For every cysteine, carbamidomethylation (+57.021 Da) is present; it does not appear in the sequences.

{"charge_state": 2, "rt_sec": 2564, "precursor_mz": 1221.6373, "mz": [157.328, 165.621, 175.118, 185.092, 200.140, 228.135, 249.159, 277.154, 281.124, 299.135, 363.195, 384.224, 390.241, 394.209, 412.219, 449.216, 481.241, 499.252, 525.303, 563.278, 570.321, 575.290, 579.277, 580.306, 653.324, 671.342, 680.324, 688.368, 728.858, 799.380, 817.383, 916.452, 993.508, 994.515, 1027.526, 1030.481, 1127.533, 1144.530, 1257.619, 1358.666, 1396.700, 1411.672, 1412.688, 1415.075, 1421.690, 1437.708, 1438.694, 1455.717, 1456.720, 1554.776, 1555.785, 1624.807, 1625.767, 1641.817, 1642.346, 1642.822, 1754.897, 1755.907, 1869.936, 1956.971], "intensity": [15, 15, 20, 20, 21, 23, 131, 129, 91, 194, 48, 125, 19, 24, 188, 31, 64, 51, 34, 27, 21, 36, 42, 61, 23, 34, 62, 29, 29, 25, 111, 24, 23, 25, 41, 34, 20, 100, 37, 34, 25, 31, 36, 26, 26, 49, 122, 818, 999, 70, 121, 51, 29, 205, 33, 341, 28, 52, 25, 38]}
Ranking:
1. YLLPSNISVPTINNVHTSESTR [high, 99%]
Modifications: none | Molecular formula: C106H172N30O36 | Precursor error: +2.0 ppm | Backbone bonds with an ion: 16 of 21 | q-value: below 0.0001 | Order not shown by the fragments: Y1-L2, P4-N6, S18-E19, S20-T21
Peak identities: 175.118 y1 | 185.092 internal PS | 200.140 internal NI-28 | 228.135 internal NI | 249.159 a2 | 277.154 b2 | 281.124 internal PSN-18 | 299.135 internal PSN | 363.195 y3 | 390.241 b3 | 412.219 internal LPSN | 499.252 internal PSNIS | 579.277 y5 | 671.342 b6-17 | 680.324 y6 | 688.368 b6 | 799.380 y7-18 | 817.383 y7 | 916.452 y8 | 1030.481 y9 | 1144.530 y10 | 1257.619 y11 | 1358.666 y12 | 1437.708 y13-18 | 1438.694 y13-17 | 1455.717 y13 | 1456.720 y13 M+1 | 1554.776 y14 | 1555.785 y14 M+1 | 1624.807 y15-17 | 1641.817 y15 | 1642.822 y15 M+1 | 1754.897 y16 | 1755.907 y16 M+1

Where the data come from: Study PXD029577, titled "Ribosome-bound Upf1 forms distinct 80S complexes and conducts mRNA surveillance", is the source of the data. Biological source: Saccharomyces cerevisiae. Sample conditions: method: Orbitrap Fusion Lumos, C-terminal FLAG tag dataset. Proteins were subjected to digestion with trypsin.